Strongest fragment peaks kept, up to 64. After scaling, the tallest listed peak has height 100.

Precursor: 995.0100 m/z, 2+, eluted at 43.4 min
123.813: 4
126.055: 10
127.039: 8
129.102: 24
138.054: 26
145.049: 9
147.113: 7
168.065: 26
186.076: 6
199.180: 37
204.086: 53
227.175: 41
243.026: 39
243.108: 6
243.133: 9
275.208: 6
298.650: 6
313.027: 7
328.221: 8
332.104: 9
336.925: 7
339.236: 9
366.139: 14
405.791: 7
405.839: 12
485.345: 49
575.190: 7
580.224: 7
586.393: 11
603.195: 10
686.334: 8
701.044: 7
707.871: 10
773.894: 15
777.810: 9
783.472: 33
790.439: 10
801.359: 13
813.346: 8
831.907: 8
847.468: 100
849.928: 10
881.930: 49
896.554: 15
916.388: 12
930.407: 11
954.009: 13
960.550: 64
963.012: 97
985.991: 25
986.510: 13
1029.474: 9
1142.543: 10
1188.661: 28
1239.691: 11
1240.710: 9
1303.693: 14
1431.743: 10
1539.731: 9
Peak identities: 147.113 (y1 +K); 275.208 (y2 +K); 485.345 (y4 +PL); 586.393 (y5 +T); 790.439 (y7 +GM[+15.9949]); 847.468 (y8 +G); 960.550 (y9 +L); 1188.661 (y11 +EV); 1303.693 (y12 +D); 1431.743 (y13 +Q); 773.894 (y14(2+) +D); 881.930 (y16(2+) +TD); 227.175 (b2 +LL); 328.221 (b3 +T); 686.334 (b6 +DDQ); 801.359 (b7 +D); 930.407 (b8 +E); 1029.474 (b9 +V); 1142.543 (b10 +L); 129.102 (y1-18); 783.472 (y8-64); 896.554 (y9-64); 1239.691 (y12-64); 707.871 (y13-17(2+)); 849.928 (y16-64(2+)); 199.180 (a2); 963.012 (precursor-64(2+)); 985.991 (precursor-18(2+)); 986.510 (precursor-17(2+)); 339.236 (int. PLK)
Top hit: LLTDDQDEVLGGM[+15.9949]TPLKK (almost certain, 99%)
Molecular formula: C85H145N21O31S
Monoisotopic mass: 1988.0136 Da
Matched intensity: 68%
From protein: N-acetylglucosamine-6-sulfatase (GNS, P15586)
Protein positions: 52-69
Species: Homo sapiens
Measured neutral mass: 1988.005 Da

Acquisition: The sample was sourced from Homo sapiens. For these spectra the fragmentation method was HCD.